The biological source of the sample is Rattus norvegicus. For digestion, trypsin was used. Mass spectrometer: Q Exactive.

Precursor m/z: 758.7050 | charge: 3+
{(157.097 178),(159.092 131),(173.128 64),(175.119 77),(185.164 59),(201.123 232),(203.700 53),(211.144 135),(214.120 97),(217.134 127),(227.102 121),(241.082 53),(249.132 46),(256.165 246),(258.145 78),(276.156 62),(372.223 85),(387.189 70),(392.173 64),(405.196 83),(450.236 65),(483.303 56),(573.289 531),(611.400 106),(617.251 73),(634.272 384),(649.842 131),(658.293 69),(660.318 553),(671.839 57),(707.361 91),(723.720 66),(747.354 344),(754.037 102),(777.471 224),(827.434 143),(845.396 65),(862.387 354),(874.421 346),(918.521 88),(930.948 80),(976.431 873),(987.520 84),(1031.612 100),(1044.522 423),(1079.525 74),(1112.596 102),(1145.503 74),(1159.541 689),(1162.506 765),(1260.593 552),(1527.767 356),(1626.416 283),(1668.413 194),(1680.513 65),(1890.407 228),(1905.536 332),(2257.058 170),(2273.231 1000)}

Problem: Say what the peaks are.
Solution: 976.431 y8, 1162.506 y9, 634.272 y5, 1527.767 b12, 862.387 y7, 747.354 y6, 159.092 immonium W, 649.842 b10(2+), 611.400 b5, 1112.596 b9, 214.120 b2, 175.119 y1, 1079.525 y17-17(2+), 617.251 y5-17, 392.173 y3, 483.303 b4

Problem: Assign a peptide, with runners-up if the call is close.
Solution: VNLRKPC[Carbamidomethyl]PFWNDINQC[Carbamidomethyl]GR, probability 99%

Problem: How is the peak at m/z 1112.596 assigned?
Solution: The identity of the m/z 1112.596 peak is b9: the first 9 residues (VNLRKPCPF), charge 1+.